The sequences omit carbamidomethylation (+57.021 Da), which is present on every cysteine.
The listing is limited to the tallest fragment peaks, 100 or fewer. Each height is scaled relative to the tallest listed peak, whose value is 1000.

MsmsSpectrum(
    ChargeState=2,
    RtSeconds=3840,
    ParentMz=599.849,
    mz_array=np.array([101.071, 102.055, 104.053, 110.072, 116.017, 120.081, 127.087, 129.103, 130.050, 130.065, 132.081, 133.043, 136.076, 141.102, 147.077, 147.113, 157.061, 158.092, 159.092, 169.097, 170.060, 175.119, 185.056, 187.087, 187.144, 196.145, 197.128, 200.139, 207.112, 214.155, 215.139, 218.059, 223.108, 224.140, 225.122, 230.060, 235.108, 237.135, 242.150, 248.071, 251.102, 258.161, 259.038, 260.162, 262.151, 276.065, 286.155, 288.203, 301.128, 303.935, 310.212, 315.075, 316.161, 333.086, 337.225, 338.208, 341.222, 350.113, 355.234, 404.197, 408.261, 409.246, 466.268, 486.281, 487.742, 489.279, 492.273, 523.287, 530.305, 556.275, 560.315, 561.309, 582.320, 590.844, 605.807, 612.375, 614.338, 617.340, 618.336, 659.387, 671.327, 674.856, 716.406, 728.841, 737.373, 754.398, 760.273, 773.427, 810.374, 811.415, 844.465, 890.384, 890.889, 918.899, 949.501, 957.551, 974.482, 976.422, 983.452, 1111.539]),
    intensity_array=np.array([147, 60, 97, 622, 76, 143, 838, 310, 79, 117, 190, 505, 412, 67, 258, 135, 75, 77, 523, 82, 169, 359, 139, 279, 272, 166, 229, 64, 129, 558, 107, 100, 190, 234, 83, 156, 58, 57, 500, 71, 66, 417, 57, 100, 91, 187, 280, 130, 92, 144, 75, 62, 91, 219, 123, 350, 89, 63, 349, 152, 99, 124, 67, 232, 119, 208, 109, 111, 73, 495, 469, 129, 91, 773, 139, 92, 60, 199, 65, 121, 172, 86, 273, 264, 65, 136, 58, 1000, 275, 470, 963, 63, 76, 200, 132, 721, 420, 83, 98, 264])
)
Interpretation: QLLAGGVAGAVSR
Probability: 0.99
Modified residues: none; Intensity explained: 36%; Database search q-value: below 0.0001; From protein: Mitochondrial adenyl nucleotide antiporter SLC25A24 (Slc25a24, Q8BMD8); Location: 197-209; Stretches of unproven order: Q1-L2, G9-V11
Fragment annotation:
- 175.119: y1
- 262.151: y2
- 489.279: y5
- 560.315: y6
- 659.387: y7
- 716.406: y8
- 773.427: y9
- 844.465: y10
- 957.551: y11
- 242.150: b2
- 355.234: b3
- 158.092: y1-NH3
- 224.140: b2-H2O
- 225.122: b2-NH3
- 337.225: b3-H2O
- 338.208: b3-NH3
- 408.261: b4-H2O
- 409.246: b4-NH3
- 466.268: b5-NH3
- 523.287: b6-NH3
- 101.071: a1
- 214.155: a2
- 590.844: parent-H2O(2+)
Further peaks fit a co-eluting peptide: VWCDGCYDMVHYGHSNQLR, charge 4, m/z 600.00; its peaks: b2 286.155, y2 288.203, y4 530.305, y5 617.340, y6 754.398, y7 811.415, y8 974.482, y9 1111.539

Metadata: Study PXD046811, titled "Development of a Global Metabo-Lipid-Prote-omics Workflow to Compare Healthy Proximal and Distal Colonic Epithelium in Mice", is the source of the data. Sample from Mus musculus. Experimental condition: genotype: wild type; health: healthy. The protease here was trypsin. Acquisition: HCD on Q Exactive HF-X.